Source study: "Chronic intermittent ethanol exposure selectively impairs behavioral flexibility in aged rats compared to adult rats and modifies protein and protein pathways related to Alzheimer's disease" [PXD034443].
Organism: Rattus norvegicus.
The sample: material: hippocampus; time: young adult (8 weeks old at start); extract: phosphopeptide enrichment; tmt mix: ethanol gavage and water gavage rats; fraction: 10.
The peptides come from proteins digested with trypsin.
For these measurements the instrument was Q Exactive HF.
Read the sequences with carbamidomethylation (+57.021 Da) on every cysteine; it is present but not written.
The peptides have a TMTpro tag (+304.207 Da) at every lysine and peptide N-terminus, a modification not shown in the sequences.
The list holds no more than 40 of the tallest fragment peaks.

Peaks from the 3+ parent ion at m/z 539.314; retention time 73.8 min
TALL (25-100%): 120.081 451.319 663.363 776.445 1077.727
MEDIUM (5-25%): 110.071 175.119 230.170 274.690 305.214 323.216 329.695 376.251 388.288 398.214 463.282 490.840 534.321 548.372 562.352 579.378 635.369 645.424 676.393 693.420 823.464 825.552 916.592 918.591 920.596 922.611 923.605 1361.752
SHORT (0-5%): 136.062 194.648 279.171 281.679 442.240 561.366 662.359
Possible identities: {"ASAELFNQK": 0.99}
Mods: only the fixed ones
Elemental formula: C60[13C]14H120N14[15N]4O21
Monoisotopic mass: 1614.9227 Da
Bonds covered: 8 of 8
Protein match: Hydroxymethylglutaryl-CoA synthase, cytoplasmic (Hmgcs1, P17425)
Residues: 322-330
Protein's organism: Rattus norvegicus
Order taken from the database: none
Matched peaks: y1 451.319, y2 579.378, y3 693.420, b1 376.251, b2 463.282, b3 534.321, b4 663.363, b5 776.445, y2-H2O 561.366, y2-NH3 562.352, y2-NH3(2+) 281.679, y3-NH3 676.393, y4-NH3 823.464, a4 635.369, imm. F 120.081, tag ion 305.214